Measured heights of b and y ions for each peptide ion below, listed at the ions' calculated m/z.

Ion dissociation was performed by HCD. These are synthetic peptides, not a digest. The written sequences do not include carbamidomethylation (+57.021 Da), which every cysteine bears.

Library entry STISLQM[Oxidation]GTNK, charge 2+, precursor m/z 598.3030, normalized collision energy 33
[147.113,7%] y(1)
[189.087,35%] b(2)
[261.156,14%] y(2)
[302.171,4%] b(3)
[362.203,7%] y(3)
[389.203,8%] b(4)
[419.225,21%] y(4)
[566.260,29%] y(5)
[694.319,23%] y(6)
[807.403,31%] y(7)
[894.435,100%] y(8)
[1007.519,18%] y(9)

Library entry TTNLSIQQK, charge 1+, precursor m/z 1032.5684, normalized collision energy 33
[147.113,14%] y(1)
[203.103,17%] b(2)
[275.171,43%] y(2)
[317.146,77%] b(3)
[403.230,100%] y(3)
[430.230,75%] b(4)
[516.314,97%] y(4)
[517.262,72%] b(5)
[603.346,96%] y(5)
[630.346,27%] b(6)
[716.430,38%] y(6)
[758.404,20%] b(7)
[830.473,33%] y(7)
[886.463,14%] b(8)
[931.521,12%] y(8)

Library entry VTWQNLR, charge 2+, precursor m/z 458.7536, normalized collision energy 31
[175.119,25%] y(1)
[201.123,27%] b(2)
[288.203,8%] y(2)
[358.696,9%] y(5)(2+)
[402.246,23%] y(3)
[409.219,4%] y(6)(2+)
[530.305,59%] y(4)
[716.384,100%] y(5)
[817.432,47%] y(6)

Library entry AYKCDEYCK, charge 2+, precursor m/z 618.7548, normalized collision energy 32
[147.113,21%] y(1)
[235.108,12%] b(2)
[307.143,40%] y(2)
[470.207,21%] y(3)
[501.705,78%] y(7)(2+)
[523.233,7%] b(4)
[583.236,30%] y(8)(2+)
[599.249,17%] y(4)
[638.260,7%] b(5)
[714.276,23%] y(5)
[767.303,9%] b(6)
[874.307,100%] y(6)
[930.366,6%] b(7)
[1002.402,59%] y(7)
[1090.397,4%] b(8)
[1165.465,5%] y(8)

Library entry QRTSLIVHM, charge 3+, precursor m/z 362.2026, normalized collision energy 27
[150.058,7%] y(1)
[193.611,2%] b(3)(2+)
[250.138,5%] y(4)(2+)
[285.167,4%] b(2)
[287.117,100%] y(2)
[386.186,49%] y(3)
[473.247,61%] b(4)
[478.771,3%] y(8)(2+)
[499.270,42%] y(4)
[586.331,37%] b(5)
[612.354,6%] y(5)
[699.386,3%] y(6)
[798.483,1%] b(7)

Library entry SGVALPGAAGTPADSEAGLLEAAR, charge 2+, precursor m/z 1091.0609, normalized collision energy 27
[175.119,2%] y(1)
[244.129,14%] b(3)
[246.156,2%] y(2)
[315.166,47%] b(4)
[317.193,4%] y(3)
[428.250,33%] b(5)
[446.236,3%] y(4)
[525.303,3%] b(6)
[559.320,4%] y(5)
[582.325,1%] b(7)
[650.331,1%] y(13)(2+)
[653.362,9%] b(8)
[672.404,1%] y(6)
[724.399,9%] b(9)
[729.425,3%] y(7)
[764.884,1%] y(16)(2+)
[781.420,2%] b(10)
[800.462,4%] y(8)
[828.913,1%] y(18)(2+)
[877.439,100%] y(19)(2+)
[882.468,9%] b(11)
[929.505,1%] y(9)
[933.981,12%] y(20)(2+)
[969.500,1%] y(21)(2+)
[1016.537,10%] y(10)
[1131.564,2%] y(11)
[1165.585,1%] b(14)
[1202.601,1%] y(12)
[1299.654,39%] y(13)
[1400.702,5%] y(14)
[1452.697,1%] b(17)
[1457.723,18%] y(15)
[1528.760,11%] y(16)
[1599.797,2%] y(17)
[1622.802,1%] b(19)
[1656.819,4%] y(18)
[1735.886,3%] b(20)
[1753.871,50%] y(19)
[1866.956,1%] y(20)

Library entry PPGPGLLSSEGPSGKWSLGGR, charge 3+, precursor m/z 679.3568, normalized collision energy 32
[175.119,15%] y(1)
[195.113,5%] b(2)
[232.140,3%] y(2)
[252.134,7%] b(3)
[289.162,19%] y(3)
[402.246,16%] y(4)
[430.741,8%] y(8)(2+)
[474.257,5%] y(9)(2+)
[489.278,54%] y(5)
[519.293,17%] b(6)
[522.783,34%] y(10)(2+)
[551.294,71%] y(11)(2+)
[615.815,8%] y(12)(2+)
[632.377,15%] b(7)
[659.331,12%] y(13)(2+)
[675.357,100%] y(6)
[702.847,29%] y(14)(2+)
[719.409,12%] b(8)
[759.389,29%] y(15)(2+)
[774.396,9%] b(16)(2+)
[803.452,13%] y(7)
[806.441,12%] b(9)
[815.931,4%] y(16)(2+)
[844.442,10%] y(17)(2+)
[860.474,26%] y(8)
[892.968,18%] y(18)(2+)
[921.479,36%] y(19)(2+)
[935.483,22%] b(10)
[947.506,22%] y(9)
[970.005,25%] y(20)(2+)
[992.505,26%] b(11)
[1044.558,16%] y(10)
[1101.580,17%] y(11)
[1176.589,8%] b(13)
[1230.623,4%] y(12)
[1233.611,7%] b(14)
[1317.655,4%] y(13)
[1404.687,7%] y(14)

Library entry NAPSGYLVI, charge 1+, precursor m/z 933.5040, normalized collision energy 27
[186.087,5%] b(2)
[231.170,4%] y(2)
[283.140,10%] b(3)
[370.172,3%] b(4)
[427.194,5%] b(5)
[590.257,41%] b(6)
[703.341,58%] b(7)
[748.424,100%] y(7)
[802.409,55%] b(8)
[819.461,10%] y(8)

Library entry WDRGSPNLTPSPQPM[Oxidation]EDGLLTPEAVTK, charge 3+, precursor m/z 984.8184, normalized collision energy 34
[147.113,10%] y(1)
[248.160,35%] y(2)
[347.229,16%] y(3)
[407.186,3%] b(7)(2+)
[418.266,23%] y(4)
[458.215,7%] b(3)
[463.728,5%] b(8)(2+)
[514.251,8%] b(9)(2+)
[515.236,2%] b(4)
[547.309,3%] y(5)
[562.778,3%] b(10)(2+)
[602.268,18%] b(5)
[644.361,100%] y(6)
[699.321,3%] b(6)
[710.355,3%] y(13)(2+)
[745.409,45%] y(7)
[758.882,49%] y(14)(2+)
[813.364,34%] b(7)
[858.493,30%] y(8)
[871.438,8%] y(16)(2+)
[926.448,30%] b(8)
[963.480,4%] y(18)(2+)
[971.577,5%] y(9)
[1014.004,2%] y(19)(2+)
[1027.496,77%] b(9)
[1143.626,15%] y(11)
[1211.580,41%] b(11)
[1272.668,15%] y(12)
[1308.633,3%] b(12)
[1419.704,6%] y(13)
[1436.692,44%] b(13)
[1516.756,22%] y(14)

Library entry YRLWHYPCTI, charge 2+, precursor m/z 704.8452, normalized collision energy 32
[233.150,8%] y(2)
[378.701,28%] b(5)(2+)
[393.180,13%] y(3)
[460.232,28%] b(6)(2+)
[490.233,55%] y(4)
[588.774,12%] b(8)(2+)
[619.335,13%] b(4)
[756.394,92%] b(5)
[919.457,100%] b(6)

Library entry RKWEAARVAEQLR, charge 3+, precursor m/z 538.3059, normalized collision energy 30
[175.119,75%] y(1)
[416.262,20%] y(3)
[449.754,44%] b(7)(2+)
[507.296,100%] y(9)(2+)
[545.304,6%] y(4)
[599.328,32%] b(10)(2+)
[600.325,49%] b(4)
[616.341,24%] y(5)
[663.357,54%] b(11)(2+)
[664.857,25%] y(11)(2+)
[715.410,35%] y(6)
[719.899,55%] b(12)(2+)
[728.905,67%] y(12)(2+)

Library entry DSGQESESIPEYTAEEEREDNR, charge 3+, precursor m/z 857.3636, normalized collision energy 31
[175.119,3%] y(1)
[203.066,12%] b(2)
[260.088,2%] b(3)
[289.162,40%] y(2)
[388.146,10%] b(4)
[404.189,1%] y(3)
[409.691,1%] y(6)(2+)
[474.212,1%] y(7)(2+)
[517.189,7%] b(5)
[533.231,1%] y(4)
[574.252,1%] y(9)(2+)
[604.221,2%] b(6)
[624.776,2%] y(10)(2+)
[689.333,2%] y(5)
[706.308,8%] y(11)(2+)
[733.263,1%] b(7)
[770.829,2%] y(12)(2+)
[818.375,3%] y(6)
[819.356,100%] y(13)(2+)
[875.898,14%] y(14)(2+)
[919.414,37%] y(15)(2+)
[947.418,2%] y(7)
[983.935,19%] y(16)(2+)
[1019.430,3%] b(18)(2+)
[1027.451,55%] y(17)(2+)
[1083.951,8%] b(19)(2+)
[1091.972,30%] y(18)(2+)
[1147.497,2%] y(9)
[1156.001,1%] y(19)(2+)
[1184.512,2%] y(20)(2+)
[1248.545,1%] y(10)
[1637.704,1%] y(13)

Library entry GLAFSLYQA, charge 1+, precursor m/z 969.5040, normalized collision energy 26
[171.113,11%] b(2)
[218.114,64%] y(2)
[242.150,68%] b(3)
[381.177,70%] y(3)
[389.218,37%] b(4)
[476.250,76%] b(5)
[494.261,18%] y(4)
[581.293,22%] y(5)
[589.334,100%] b(6)
[728.361,14%] y(6)
[752.398,69%] b(7)
[799.398,9%] y(7)
[880.456,32%] b(8)

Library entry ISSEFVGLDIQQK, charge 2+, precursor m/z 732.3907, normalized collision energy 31
[147.113,10%] y(1)
[201.123,25%] b(2)
[275.171,9%] y(2)
[288.155,3%] b(3)
[403.230,12%] y(3)
[417.198,10%] b(4)
[516.314,17%] y(4)
[524.295,1%] y(9)(2+)
[564.266,9%] b(5)
[631.341,21%] y(5)
[632.333,3%] y(11)(2+)
[663.335,3%] b(6)
[720.356,4%] b(7)
[744.425,12%] y(6)
[801.446,100%] y(7)
[833.440,4%] b(8)
[900.515,45%] y(8)
[948.467,5%] b(9)
[1047.583,25%] y(9)
[1176.626,6%] y(10)
[1263.658,13%] y(11)
[1350.690,11%] y(12)